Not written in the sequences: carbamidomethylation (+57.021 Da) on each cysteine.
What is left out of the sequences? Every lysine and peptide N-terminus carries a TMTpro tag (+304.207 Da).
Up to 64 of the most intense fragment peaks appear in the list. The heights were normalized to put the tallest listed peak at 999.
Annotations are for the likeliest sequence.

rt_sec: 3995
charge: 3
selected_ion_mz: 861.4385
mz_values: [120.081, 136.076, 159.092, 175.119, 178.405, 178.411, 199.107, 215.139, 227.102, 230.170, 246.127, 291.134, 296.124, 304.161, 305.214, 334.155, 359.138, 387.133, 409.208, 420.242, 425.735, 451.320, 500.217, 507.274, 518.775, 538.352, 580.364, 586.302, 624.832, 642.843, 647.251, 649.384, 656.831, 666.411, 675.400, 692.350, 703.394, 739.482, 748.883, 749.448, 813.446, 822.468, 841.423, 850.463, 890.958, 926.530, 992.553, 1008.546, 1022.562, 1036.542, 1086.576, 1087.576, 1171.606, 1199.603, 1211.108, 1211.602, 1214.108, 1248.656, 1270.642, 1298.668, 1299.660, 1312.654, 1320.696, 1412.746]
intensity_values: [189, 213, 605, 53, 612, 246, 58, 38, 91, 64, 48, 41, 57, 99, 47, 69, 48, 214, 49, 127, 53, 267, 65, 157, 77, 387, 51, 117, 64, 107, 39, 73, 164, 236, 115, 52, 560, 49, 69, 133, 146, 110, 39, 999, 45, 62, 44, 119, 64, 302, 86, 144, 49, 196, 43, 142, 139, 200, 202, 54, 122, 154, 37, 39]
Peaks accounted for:
120.081,F immonium
136.076,Y immonium
159.092,W immonium
199.107,int. PE-28
227.102,int. PE
305.214,cleaved tag
334.155,int. FW
387.133,int. PEC
420.242,b1
451.320,y1
500.217,int. PECL
507.274,b2
538.352,y2
624.832,y8-64^2+
647.251,int. PECLM[+15.9949]
649.384,y3-17
656.831,y8^2+
666.411,y3
675.400,a4
692.350,y9^2+
703.394,b4
749.448,y4-64
813.446,y4
822.468,a5
850.463,b5
926.530,y5
1008.546,a6
1022.562,y6-64
1036.542,b6
1171.606,a7
1199.603,b7
1248.656,y8-64
1270.642,b8
1312.654,y8
Best hit: DSPVFWYAPECLM[+15.9949]QSK
Estimated probability: 99%
PTMs: oxidation on M13; Monoisotopic mass: 2581.2842 Da; Matched intensity: 70%; Bond coverage: 12 of 15; Protein match: Tyrosine-protein kinase JAK1 (JAK1, P23458); Location: 1042-1057; Species: Homo sapiens; Precursor neutral mass: 2581.294 Da; Order not shown by the fragments: P3-V4, P9-C11

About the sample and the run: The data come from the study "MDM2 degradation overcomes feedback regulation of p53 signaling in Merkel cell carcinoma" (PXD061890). Material from Homo sapiens was analysed. The protease used was trypsin. Recorded with HCD fragmentation (instrument: Orbitrap Fusion Lumos).